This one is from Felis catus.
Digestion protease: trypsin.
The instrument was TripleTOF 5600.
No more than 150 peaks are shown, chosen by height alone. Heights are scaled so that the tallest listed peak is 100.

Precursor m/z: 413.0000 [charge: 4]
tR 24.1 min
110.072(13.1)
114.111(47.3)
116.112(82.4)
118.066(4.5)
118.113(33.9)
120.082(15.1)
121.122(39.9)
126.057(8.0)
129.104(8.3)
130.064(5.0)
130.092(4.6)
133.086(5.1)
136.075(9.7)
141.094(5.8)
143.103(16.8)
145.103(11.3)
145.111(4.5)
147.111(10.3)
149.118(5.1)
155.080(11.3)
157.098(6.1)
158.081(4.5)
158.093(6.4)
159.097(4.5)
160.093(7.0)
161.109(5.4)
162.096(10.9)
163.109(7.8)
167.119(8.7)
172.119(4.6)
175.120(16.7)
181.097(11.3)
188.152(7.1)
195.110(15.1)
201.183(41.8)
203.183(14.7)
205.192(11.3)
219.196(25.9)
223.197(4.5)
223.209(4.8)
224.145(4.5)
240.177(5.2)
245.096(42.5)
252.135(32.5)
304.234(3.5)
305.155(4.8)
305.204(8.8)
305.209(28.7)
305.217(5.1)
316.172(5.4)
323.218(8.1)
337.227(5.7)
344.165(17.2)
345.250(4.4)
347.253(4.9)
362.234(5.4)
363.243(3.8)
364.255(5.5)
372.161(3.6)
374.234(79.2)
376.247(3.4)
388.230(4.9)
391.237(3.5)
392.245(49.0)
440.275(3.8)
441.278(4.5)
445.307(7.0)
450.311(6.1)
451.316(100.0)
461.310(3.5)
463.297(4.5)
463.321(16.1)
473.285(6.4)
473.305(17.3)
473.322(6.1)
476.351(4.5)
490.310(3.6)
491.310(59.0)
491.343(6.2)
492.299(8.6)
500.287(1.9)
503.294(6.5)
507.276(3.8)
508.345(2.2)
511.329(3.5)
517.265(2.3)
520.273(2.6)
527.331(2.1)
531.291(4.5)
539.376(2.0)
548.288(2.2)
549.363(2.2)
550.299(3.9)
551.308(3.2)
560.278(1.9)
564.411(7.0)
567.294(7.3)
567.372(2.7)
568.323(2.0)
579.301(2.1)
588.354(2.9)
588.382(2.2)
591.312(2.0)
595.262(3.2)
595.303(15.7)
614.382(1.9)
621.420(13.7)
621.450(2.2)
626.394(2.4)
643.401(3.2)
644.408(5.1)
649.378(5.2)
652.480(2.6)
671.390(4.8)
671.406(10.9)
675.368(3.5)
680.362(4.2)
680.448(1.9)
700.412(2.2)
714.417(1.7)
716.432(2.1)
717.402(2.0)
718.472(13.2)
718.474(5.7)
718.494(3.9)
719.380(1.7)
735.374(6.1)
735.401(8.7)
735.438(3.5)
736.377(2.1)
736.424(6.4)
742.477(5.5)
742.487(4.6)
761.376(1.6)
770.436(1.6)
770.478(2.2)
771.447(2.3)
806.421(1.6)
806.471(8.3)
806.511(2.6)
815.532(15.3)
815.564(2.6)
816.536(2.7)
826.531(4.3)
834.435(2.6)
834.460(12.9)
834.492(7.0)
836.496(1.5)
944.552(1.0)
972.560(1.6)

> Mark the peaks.
- 451.316: y1 +K[iTRAQ8plex]
- 564.411: y2 +I
- 621.420: y3 +G
- 718.474: y4 +P
- 815.532: y5 +P
- 392.245: b1 +[iTRAQ8plex]-S
- 491.310: b2 +V
- 588.354: b3 +P
- 735.401: b4 +M[Oxidation]
- 834.460: b5 +V
- 473.305: b2-H2O
- 717.402: b4-H2O
- 364.255: a1
- 463.321: a2
- 806.471: a5
- 252.135: int. PPG
- 344.165: int. VPM[Oxidation]
- 305.209: tag ion
- 114.111: tag reporter
- 116.112: tag reporter
- 118.113: tag reporter
- 121.122: tag reporter
- 816.536: y5 13C

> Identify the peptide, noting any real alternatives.
[iTRAQ8plex]-SVPM[Oxidation]VPPGIK[iTRAQ8plex]
Posterior probability: 98%

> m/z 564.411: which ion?
m/z 564.411 is y2: the last 2 residues (IK), charge 1+.

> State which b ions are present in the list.
b1, b2, b3, b4 and b5.

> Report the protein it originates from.
Lumican (LUM, A0ABI7X631), residues 61 to 70.